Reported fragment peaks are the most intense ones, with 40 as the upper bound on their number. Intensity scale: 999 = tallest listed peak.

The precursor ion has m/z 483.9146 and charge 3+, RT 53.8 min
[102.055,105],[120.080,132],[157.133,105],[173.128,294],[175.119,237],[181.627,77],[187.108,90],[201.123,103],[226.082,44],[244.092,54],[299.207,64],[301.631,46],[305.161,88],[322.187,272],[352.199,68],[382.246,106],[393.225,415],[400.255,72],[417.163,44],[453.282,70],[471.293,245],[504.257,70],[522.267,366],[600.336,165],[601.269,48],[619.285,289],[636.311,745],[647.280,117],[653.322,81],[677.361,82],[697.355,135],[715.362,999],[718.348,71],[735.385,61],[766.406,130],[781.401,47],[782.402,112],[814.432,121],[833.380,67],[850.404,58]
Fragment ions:
ion	m/z
y(1) +R	175.119
y(2) +F	322.187
y(3) +A	393.225
y(4) +E	522.267
y(5) +N	636.311
y(6) +V	735.385
y(7) +D	850.404
b(3) +KGL	299.207
b(4) +T	400.255
b(5) +A	471.293
b(6) +E	600.336
b(7) +D	715.362
b(8) +V	814.432
y(2)-NH3	305.161
y(4)-H2O	504.257
y(5)-NH3	619.285
y(6)-NH3	718.348
y(7)-NH3	833.380
b(4)-H2O	382.246
b(5)-H2O	453.282
b(7)-H2O	697.355
NE-H2O internal	226.082
NE internal	244.092
TAED internal	417.163
Imm-E	102.055
Imm-F	120.080
Peptide candidates:
  KGLTAEDVNEAFR: 0.99
Formula: C62H100N18O22
Monoisotopic mass: 1448.7260 Da
Precursor mass error: -2.7 ppm
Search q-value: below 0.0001

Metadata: Source organism: Arabidopsis thaliana. Experimental condition: genotype: DCS2 overexpression (YFP tag); treatment: immunoprecipitation bait DCS2 (YFP tag). The enzyme used for digestion was trypsin. Mass spectrometer Orbitrap Fusion, fragmentation HCD.